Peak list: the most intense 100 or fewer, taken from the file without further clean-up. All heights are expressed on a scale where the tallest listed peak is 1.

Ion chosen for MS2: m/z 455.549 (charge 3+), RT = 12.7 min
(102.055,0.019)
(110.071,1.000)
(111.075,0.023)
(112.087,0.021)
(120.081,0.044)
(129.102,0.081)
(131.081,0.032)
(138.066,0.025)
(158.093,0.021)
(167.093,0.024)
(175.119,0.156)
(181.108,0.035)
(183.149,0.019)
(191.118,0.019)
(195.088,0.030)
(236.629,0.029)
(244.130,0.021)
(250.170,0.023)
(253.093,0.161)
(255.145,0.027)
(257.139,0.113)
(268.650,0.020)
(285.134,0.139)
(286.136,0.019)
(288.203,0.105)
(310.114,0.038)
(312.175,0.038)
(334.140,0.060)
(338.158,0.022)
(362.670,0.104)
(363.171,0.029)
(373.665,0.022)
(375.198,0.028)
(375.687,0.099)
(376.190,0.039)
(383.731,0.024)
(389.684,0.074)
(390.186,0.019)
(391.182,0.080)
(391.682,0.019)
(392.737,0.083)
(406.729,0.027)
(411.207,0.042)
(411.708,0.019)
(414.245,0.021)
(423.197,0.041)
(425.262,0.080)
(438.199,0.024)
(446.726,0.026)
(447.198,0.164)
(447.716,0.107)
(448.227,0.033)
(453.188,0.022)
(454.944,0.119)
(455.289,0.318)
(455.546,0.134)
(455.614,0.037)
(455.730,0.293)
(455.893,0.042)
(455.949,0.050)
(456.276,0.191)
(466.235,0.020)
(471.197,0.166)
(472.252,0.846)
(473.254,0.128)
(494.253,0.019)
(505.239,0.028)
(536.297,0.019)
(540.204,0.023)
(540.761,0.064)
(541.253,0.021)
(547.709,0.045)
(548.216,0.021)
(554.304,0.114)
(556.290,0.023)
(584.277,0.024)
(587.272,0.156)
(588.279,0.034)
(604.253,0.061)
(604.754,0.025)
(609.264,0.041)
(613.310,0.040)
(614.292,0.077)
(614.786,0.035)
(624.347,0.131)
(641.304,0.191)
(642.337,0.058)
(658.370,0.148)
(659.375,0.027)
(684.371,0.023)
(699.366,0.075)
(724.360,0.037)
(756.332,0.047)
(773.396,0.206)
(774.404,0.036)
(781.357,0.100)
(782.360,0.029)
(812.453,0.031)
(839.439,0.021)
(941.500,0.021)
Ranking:
#1 HFADIGHDPAER (confidence 0.99)
PTMs: none
Calculated monoisotopic mass: 1363.6269 Da
Explained intensity: 58%
Protein match: Glutamine-dependent NAD(+) synthetase (nadE, B2UPI0)
Protein positions: 427-438
Species: Akkermansia muciniphila
Residues whose order the peaks leave open: A10-E11
Labelled peaks: 175.119 y1, 375.198 y3, 472.252 y4, 236.629 y4++, 587.272 y5, 362.670 y6++, 781.357 y7, 391.182 y7++, 447.716 y8++, 505.239 y9++, 540.761 y10++, 614.292 y11++, 285.134 b2, 471.197 b4, 584.277 b5, 641.304 b6, 389.684 b7++, 447.198 b8++, 158.093 y1-NH3, 338.158 b3-H2O, 453.188 b4-H2O, 438.199 b8-H2O++, 257.139 a2, 556.290 a5, 613.310 a6, 455.546 p+++, 167.093 int(GH-CO), 195.088 int(GH), 253.093 int(HD), 310.114 int(GHD), 334.140 int(FAD), 423.197 int(DIGH), 102.055 immonium E, 110.071 immonium H, 112.087 immonium R-NH3, 120.081 immonium F, 111.075 immonium H 13C, 286.136 b2 13C, 363.171 y6++ 13C, 390.186 b7++ 13C, 391.682 y7++ 13C, 473.254 y4 13C, 588.279 y5 13C, 782.360 y7 13C
Probable second peptide in the scan: RKEIDGLEIHR, 3+, precursor 455.92. Ions: 312.175 y2, 414.245 b3, 425.262 y3, 554.304 y4, 839.439 y7, 941.500 b8

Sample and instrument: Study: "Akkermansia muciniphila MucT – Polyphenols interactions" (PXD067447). Sample origin: Akkermansia muciniphila ATCC BAA-835. The sample: strain: MucT (ATCC BAA-835); material: cells; medium: basal medium; treatment: vehicle control; time: 21 h. The digesting enzyme was trypsin. Fragmentation was carried out by HCD, with Orbitrap Exploris 480 as the instrument.